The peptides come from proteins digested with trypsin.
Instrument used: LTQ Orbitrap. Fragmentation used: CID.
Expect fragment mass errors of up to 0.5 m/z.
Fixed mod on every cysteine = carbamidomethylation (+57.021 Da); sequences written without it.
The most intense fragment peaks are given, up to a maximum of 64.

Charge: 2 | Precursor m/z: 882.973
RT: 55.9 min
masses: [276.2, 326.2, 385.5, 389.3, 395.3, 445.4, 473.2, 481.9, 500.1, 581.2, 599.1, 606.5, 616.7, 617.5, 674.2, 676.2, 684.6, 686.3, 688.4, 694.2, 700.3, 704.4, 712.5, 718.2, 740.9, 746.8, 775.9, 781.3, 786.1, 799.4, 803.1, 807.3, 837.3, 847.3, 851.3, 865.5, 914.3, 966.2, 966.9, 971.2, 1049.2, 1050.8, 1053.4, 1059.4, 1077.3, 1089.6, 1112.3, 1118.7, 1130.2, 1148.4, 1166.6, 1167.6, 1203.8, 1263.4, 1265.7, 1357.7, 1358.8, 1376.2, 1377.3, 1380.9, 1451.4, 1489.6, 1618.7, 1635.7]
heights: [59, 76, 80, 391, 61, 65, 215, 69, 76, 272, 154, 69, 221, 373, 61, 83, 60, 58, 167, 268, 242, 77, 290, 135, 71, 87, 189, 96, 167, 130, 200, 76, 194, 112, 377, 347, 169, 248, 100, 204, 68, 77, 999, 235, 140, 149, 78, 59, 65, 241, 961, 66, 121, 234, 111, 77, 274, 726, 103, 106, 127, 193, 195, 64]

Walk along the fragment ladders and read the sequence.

Precursor m/z = 882.973, charge = 2+, neutral mass = 1763.931 Da.

y ions: C-terminus first, starting mass water plus a proton (19.018):
y2 276.2: +257.2 = a mass that would fit A + W, or C(+57.02) + P, or E + K/Q, or R + T
y3 389.3: +113.1 = L/I
y5 617.5: +228.2 = a mass that would fit D + L/I, or E + V, or M + P, or N + N
y6 688.4: +70.9 = A
y7 851.3: +162.9 = Y
y8 966.2: +114.9 = D
y9 1053.4: +87.2 = S
y10 1166.6: +113.2 = L/I
y11 1265.7: +99.1 = V
y(n) 1451.4: +185.7 = a mass that would fit W, or A + D, or E + G, or S + V
Remaining mass between the last y ion and MH+: 313.5 = an open gap

Stepping through the b ions from the N-terminus, beginning from a proton (1.007):
b(n) 500.1: +499.1 = an open gap
b(n) 599.1: +99.0 = V
b(n) 712.5: +113.4 = L/I
b(n) 799.4: +86.9 = S
b(n) 914.3: +114.9 = D
b(n) 1077.3: +163.0 = Y
b(n) 1148.4: +71.1 = A
b(n) 1263.4: +115.0 = D
b(n) 1376.2: +112.8 = L/I
b(n) 1489.6: +113.4 = L/I
b(n) 1618.7: +129.1 = E
End of the b ladder to MH+ - H2O: 128.2 = K/Q

What the steps support is {313.5}{185.7}VLSDYADLLE(K/Q); they leave the rest open. Leu and Ile weigh the same, so both are written L.

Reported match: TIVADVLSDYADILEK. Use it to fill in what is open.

Gap 313.5 -> TIV (313.200)
Gap 185.7 -> AD (186.064)
Whole peptide: calculated 1763.919 Da, measured 1763.931.

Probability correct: 99%
Peak annotations: y2 276.2, y3 389.3, y5 617.5, y6 688.4, y7 851.3, y8 966.2, y9 1053.4, y10 1166.6, y11 1265.7, y13 1451.4, y14++ 775.9, b5 500.1, b6 599.1, b7 712.5, b8 799.4, b9 914.3, b10 1077.3, b11 1148.4, b12 1263.4, b13 1376.2, b14 1489.6, b15 1618.7, b5-H2O 481.9, b6-H2O 581.2, b7-H2O 694.2, b8-H2O 781.3, b10-H2O 1059.4, a10 1049.2, y10 iso1 1167.6, b13 iso1 1377.3